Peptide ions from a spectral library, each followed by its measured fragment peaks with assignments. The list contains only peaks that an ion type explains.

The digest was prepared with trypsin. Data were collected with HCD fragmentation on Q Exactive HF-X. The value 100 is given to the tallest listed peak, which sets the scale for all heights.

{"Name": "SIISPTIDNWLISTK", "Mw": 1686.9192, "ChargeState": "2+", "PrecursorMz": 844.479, "mz_array": [201.126, 173.131, 1287.711, 644.359, 1374.745, 314.212, 335.197, 976.522, 401.245, 1089.609, 687.875, 1190.653, 448.283, 861.494, 1487.838, 561.369, 199.110, 147.115, 427.225, 248.164, 747.449, 383.233, 171.115, 157.099, 129.104, 635.354, 185.094, 529.245, 286.144, 1269.692, 296.201, 678.872, 268.133, 727.347, 181.100, 399.232], "intensity_array": [100.0, 68.8, 54.3, 53.3, 32.0, 29.3, 28.9, 21.8, 16.5, 14.5, 13.0, 12.0, 11.9, 9.4, 8.1, 7.4, 7.0, 6.3, 6.1, 5.7, 5.5, 5.3, 4.7, 4.3, 4.2, 3.9, 3.8, 3.7, 3.4, 3.3, 3.2, 3.2, 3.0, 3.0, 2.5, 2.3], "ann": ["b2", "a2", "y11", "y11 2+", "y12", "b3", "y3", "y8", "b4", "y9", "y12 2+", "y10", "y4", "y7", "y13", "y5", "internal PT", "y1", "internal PTID", "y2", "y6", "b4-H2O", "internal PT-CO", "internal SP-CO", "y1-H2O", "y11-H2O 2+", "internal SP", "internal IDNW", "internal SPT", "y11-H2O", "b3-H2O", "y12-H2O 2+", "internal SPT-H2O", "internal PTIDNW", "internal PT-H2O", "internal ISPT"]}
Est. probability: 99%

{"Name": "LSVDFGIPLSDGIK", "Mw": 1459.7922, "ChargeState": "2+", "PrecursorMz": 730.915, "mz_array": [899.531, 201.126, 1161.630, 1046.602, 120.083, 147.115, 415.225, 173.131, 302.137, 317.223, 282.185, 129.104, 842.513, 583.315, 601.306, 519.285, 130.088, 320.128, 413.206, 1260.696, 433.213], "intensity_array": [100.0, 67.6, 65.6, 54.8, 45.8, 38.2, 38.1, 30.0, 27.8, 27.5, 26.4, 25.7, 23.1, 21.8, 19.3, 19.2, 18.7, 17.5, 16.2, 15.7, 14.9], "ann": ["y9", "b2", "y11", "y10", "imm F", "y1", "b4", "a2", "internal SVD", "y3", "b3-H2O", "y1-H2O", "y8", "internal PLSDGI", "b6-H2O", "y5", "y1-NH3", "internal DFG", "internal PLSD", "y12", "internal DFGI"]}
Est. probability: 99%

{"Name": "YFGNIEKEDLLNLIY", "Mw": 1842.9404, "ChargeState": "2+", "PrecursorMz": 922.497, "mz_array": [136.078, 283.148, 228.137, 311.142, 775.408, 295.169, 718.863, 710.359, 1209.595, 341.223, 120.083, 200.142, 1436.731, 1322.686, 199.184, 595.296, 227.179, 605.304, 1096.510, 482.209, 567.303, 578.263, 1549.811, 724.338, 182.084, 661.845, 653.332, 766.894], "intensity_array": [100.0, 88.9, 58.8, 48.6, 45.7, 44.9, 44.7, 42.0, 40.8, 40.4, 32.8, 31.8, 31.7, 31.6, 28.0, 27.5, 25.1, 23.5, 20.8, 20.6, 18.9, 17.1, 16.9, 15.1, 13.0, 12.9, 12.0, 12.0], "ann": ["imm Y", "a2", "internal NI", "b2", "b13 2+", "y2", "b12 2+", "b12-NH3 2+", "b10", "internal LLN", "imm F", "internal NI-CO", "b12", "b11", "internal LL-CO", "b5", "internal LL", "b10 2+", "b9", "b4", "a5", "b5-NH3", "b13", "b6", "y1", "b11 2+", "b11-NH3 2+", "b13-NH3 2+"]}
Est. probability: 90%